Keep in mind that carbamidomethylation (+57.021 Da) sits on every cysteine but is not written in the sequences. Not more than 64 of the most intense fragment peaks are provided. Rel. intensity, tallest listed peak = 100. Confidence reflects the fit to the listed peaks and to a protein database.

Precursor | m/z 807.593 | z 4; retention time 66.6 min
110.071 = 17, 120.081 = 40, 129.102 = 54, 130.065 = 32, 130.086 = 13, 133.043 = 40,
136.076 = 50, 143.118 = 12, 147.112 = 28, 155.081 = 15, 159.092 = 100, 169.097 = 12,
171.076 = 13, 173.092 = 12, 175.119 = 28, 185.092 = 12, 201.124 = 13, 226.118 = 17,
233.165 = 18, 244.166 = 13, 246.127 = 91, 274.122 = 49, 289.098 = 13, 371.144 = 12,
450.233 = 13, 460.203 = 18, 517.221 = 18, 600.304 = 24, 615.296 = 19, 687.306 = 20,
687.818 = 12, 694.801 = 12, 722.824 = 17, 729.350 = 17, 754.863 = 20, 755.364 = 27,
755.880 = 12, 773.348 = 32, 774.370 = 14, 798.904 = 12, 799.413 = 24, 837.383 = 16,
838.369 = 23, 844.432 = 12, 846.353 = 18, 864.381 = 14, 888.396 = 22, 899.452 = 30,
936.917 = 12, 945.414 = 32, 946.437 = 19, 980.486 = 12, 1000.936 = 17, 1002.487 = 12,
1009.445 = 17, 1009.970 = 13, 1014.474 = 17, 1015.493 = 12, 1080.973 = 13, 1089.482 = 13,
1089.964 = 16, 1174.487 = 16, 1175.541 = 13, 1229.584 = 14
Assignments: 175.119 -> y1 | 600.304 -> y4 | 729.350 -> y5 | 899.452 -> y7 | 450.233 -> y7++ | 1014.474 -> y8 | 687.306 -> y11++ | 722.824 -> y12++ | 773.348 -> y13++ | 888.396 -> y15++ | 945.414 -> y16++ | 1009.445 -> y17++ | 274.122 -> b2 | 460.203 -> b3 | 517.221 -> b4 | 864.381 -> b7 | 1000.936 -> y17-NH3++ | 846.353 -> b7-H2O | 133.043 -> a1 | 246.127 -> a2 | 155.081 -> internal-GP | 173.092 -> internal-TA | 185.092 -> internal-PS | 289.098 -> internal-CQ | 110.071 -> imm. H | 136.076 -> imm. Y | 159.092 -> imm. W
Possible peptides:
#1 CIWGPSYWCQNTETAAQCN[Deamidated]AVEHCKR [very strong, 98%]
Elemental formula: C135H199N41O44S4 | Calculated mass: 3226.3477 Da | Intensity explained: 54% | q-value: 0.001 | Protein match: Prosaposin (PSAP, P07602) | Species: Homo sapiens | Residues whose order the peaks leave open: C1-I2, P5-Y7, W8-C9, T12-E13, A16-C18, A20-V21, H23-K25

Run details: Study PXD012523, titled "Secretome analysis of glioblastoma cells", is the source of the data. The material is from Homo sapiens. Conditions of this sample: strain: LN308 glioblastoma cell line; material: conditioned medium (secretome); medium: serum-free DMEM; extract: ethanol-precipitated proteins, tryptic digest. Proteolysis was carried out with trypsin. Acquisition details: instrument Q Exactive, fragmentation HCD.